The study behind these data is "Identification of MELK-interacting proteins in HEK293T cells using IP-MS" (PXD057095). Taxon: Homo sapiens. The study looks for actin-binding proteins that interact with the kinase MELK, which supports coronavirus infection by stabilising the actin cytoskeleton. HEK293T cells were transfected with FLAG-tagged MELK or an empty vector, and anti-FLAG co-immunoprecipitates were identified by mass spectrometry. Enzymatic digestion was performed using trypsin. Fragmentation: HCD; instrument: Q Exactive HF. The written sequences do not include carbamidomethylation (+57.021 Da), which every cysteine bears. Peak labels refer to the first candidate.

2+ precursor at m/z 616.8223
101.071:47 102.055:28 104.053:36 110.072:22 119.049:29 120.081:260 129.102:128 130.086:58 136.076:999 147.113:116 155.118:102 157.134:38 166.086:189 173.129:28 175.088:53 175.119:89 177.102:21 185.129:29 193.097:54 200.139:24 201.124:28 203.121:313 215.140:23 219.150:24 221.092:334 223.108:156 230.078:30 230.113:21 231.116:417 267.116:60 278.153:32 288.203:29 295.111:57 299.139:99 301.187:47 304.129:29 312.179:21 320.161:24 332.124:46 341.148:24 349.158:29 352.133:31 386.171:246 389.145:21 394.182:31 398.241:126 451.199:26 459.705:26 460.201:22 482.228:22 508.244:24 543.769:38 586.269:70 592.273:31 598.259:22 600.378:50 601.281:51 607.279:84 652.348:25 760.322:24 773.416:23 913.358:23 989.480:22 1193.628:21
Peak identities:
147.113 → y1+ +K
301.187 → y3+ +PG
398.241 → y4+ +P
332.124 → b2+ +W[Oxidation]E
389.145 → b3+ +G
129.102 → y1-H2O+
130.086 → y1-NH3+
175.088 → a1+
304.129 → a2+
102.055 → E immonium
136.076 → Y immonium
Call: W[Oxidation]EGLVYAPPGK - very low, 25%
Observed mass: 1231.630 Da